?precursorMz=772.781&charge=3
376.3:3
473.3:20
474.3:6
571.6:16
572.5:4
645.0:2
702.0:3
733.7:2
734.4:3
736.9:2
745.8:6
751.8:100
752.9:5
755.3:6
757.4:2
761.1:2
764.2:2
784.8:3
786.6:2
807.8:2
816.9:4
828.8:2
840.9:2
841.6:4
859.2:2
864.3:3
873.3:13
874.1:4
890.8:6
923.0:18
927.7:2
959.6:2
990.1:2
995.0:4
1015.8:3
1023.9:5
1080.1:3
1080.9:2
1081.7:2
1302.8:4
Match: [TMT6plex]-VLEGLREDM[Oxidation]LETLVPK[TMT6plex] (confidence 99%)
PTMs: a TMT 6/10/11-plex tag on the N-terminus, oxidation on M9 and a TMT 6/10/11-plex tag on K16
Elemental formula: C97[13C]8H180N22[15N]2O31S
Explained intensity: 29%
Backbone bonds with an ion: 5 of 15
Precursor neutral mass: 2315.321 Da
Matched peaks: {"y1": 376.3, "y2": 473.3, "y5": 786.6, "b9++": 645.0, "b13++": 873.3, "b14++": 923.0, "b8++ or b3": 571.6, "y2 13C": 474.3}

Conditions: Sample from Homo sapiens. Conditions of this sample: run type: fraction series; strain: Jurkat; material: cells; health: T-cell acute lymphoblastic leukemia cell line; time: 4 hours; tmt channels: vehicle (DMSO) x3, ALV1 1 µM, ALV2 1 µM; fraction: 9. Digestion was done with trypsin. Peptides were fragmented with CID and the spectra were recorded on Orbitrap Fusion Lumos. Expect fragment mass errors of up to 0.5 m/z.